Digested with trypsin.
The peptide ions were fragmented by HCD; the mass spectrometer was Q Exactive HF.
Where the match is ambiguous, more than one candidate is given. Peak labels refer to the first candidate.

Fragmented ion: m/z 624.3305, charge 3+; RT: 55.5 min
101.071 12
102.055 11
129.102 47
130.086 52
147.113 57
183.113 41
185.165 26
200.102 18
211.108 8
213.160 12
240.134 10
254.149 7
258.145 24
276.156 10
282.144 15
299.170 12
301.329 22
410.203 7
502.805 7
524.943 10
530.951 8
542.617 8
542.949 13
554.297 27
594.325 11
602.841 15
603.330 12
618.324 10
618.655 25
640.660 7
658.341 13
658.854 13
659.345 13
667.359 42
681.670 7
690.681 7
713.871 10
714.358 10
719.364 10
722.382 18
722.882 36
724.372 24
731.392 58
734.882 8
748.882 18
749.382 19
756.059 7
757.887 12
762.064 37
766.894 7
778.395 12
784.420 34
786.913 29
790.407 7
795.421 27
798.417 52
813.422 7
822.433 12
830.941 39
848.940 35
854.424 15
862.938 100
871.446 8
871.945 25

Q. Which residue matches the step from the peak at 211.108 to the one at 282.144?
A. With a residue mass of 71.037, alanine (A) matches the gap of 71.036.

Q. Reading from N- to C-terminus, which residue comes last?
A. It is lysine (K).

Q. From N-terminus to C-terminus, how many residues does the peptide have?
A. Length: 16 residues.

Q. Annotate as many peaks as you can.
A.
  147.113 y1 +K
  276.156 y2 +E
  502.805 y8^2+
  602.841 y10^2+ +AE
  667.359 y11^2+ +E
  731.392 y12^2+ +Q
  795.421 y13^2+ +Q
  830.941 y14^2+ +A
  554.297 y14^3+
  211.108 b2 +[Gln->pyro-Glu]-QV
  282.144 b3 +A
  410.203 b4 +Q
  748.882 b13^2+
  798.417 b14^2+ +V
  862.938 b15^2+ +E
  129.102 y1-H2O
  130.086 y1-NH3
  258.145 y2-H2O
  594.325 y10-NH3^2+
  658.854 y11-NH3^2+
  722.382 y12-H2O^2+
  722.882 y12-NH3^2+
  786.913 y13-NH3^2+
  822.433 y14-NH3^2+
  854.424 b15-NH3^2+
  183.113 a2
  254.149 a3
  618.324 parent-H2O^3+
  618.655 parent-NH3^3+
  200.102 int(AQ)
  299.170 int(VAQ)
  101.071 immonium Q
  102.055 immonium E
  749.382 b13^2+ isotope

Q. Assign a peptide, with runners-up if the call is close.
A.
#1 [Gln->pyro-Glu]-QVAQQEAERARFVVEK, secure, 99%